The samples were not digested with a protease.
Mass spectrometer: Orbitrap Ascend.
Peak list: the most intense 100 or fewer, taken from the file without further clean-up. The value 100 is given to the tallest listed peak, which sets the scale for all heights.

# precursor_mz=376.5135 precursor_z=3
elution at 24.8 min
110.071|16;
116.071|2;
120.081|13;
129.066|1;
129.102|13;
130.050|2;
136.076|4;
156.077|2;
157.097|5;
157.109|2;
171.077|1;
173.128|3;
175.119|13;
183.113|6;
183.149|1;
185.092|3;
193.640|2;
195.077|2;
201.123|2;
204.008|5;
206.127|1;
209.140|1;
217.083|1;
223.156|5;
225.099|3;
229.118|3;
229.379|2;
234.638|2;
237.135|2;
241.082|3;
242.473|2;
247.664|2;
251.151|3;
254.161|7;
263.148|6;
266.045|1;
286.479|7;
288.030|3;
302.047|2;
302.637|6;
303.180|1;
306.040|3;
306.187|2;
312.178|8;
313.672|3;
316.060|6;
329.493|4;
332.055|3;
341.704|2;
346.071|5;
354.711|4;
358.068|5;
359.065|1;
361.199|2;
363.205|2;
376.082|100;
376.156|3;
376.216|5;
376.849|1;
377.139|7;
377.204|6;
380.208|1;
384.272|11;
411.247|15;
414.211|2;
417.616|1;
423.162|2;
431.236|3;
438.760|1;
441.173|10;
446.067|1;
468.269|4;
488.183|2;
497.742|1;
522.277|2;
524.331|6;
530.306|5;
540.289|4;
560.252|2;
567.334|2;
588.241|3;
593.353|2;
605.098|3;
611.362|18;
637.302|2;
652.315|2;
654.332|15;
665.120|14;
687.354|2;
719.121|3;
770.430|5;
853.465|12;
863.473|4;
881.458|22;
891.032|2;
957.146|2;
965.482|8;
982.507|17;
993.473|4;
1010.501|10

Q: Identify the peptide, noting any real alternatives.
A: HSTDFEVHR - 99%

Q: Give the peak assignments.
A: 110.071 = H immonium, 120.081 = F immonium, 157.109 = y1-H2O+, 175.119 = y1+, 206.127 = y3++, 225.099 = b2+, 312.178 = y2+, 411.247 = y3+, 423.162 = b4-H2O+, 441.173 = b4+, 522.277 = y4-H2O+, 540.289 = y4+, 588.241 = b5+, 687.354 = y5+

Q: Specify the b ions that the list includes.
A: b2, b4 and b5.

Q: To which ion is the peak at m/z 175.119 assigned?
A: The m/z 175.119 peak is y1+, meaning the last residue (R), charge 1+.

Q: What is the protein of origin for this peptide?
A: Dolichyl pyrophosphate Glc1Man9GlcNAc2 alpha-1,3-glucosyltransferase (ALG8, Q9BVK2), residues 33 to 41.

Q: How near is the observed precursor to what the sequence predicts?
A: theoretical_mz=376.5125; error=+2.7 ppm.